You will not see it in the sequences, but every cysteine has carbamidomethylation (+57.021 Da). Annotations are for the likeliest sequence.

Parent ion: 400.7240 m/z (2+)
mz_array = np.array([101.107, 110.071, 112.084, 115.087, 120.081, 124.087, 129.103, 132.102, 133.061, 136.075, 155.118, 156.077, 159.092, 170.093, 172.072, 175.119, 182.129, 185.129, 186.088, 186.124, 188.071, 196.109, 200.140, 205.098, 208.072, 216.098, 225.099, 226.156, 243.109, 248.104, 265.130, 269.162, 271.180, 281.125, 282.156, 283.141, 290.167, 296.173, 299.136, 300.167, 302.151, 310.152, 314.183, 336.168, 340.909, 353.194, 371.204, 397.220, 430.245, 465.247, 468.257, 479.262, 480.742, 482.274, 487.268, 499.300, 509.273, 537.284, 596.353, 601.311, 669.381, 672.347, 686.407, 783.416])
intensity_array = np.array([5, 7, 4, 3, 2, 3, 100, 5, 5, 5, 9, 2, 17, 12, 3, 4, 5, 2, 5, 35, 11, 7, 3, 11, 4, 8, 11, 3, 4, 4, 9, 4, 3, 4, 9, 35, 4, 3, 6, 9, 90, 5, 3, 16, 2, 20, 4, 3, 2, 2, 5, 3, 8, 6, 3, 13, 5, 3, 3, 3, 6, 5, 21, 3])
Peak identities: 205.098 y1 +W, 302.151 y2 +P, 430.245 y3 +K, 487.268 y4 +G, 601.311 y5 +N, 672.347 y6 +A, 200.140 b2 +KA, 314.183 b3 +N, 371.204 b4 +G, 499.300 b5 +K, 596.353 b6 +P, 182.129 b2-H2O, 296.173 b3-H2O, 353.194 b4-H2O, 482.274 b5-NH3, 290.167 b6-NH3 2+, 101.107 a1, 243.109 int(ANG), 300.167 int(NGK), 397.220 int(NGKP), 159.092 imm W
Assignment: KANGKPW
Assignment confidence: 99%
Modified residues: none
Formula: C37H57N11O9
Calculated mass: 799.4341 Da
Precursor mass error: -0.8 ppm
Explained intensity: 35%
Bonds covered: 6 of 6
Observed mass: 799.433 Da
Order not shown by the fragments: none

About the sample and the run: Sample organism: Caenorhabditis elegans. Experimental condition: strain: syp-4::ha(ie29); gfp::cosa-1(meIs8); genotype: HA-tagged SYP-4, GFP-tagged COSA-1; material: meiotic nuclei from germline; time: young adult (48 hours after L1); medium: peptone-enriched nematode growth medium with E. coli OP50; treatment: bait: anti-HA antibody (SYP-4::HA); extract: anti-HA immunoprecipitation, in-gel digestion. The peptides result from digestion with chymotrypsin.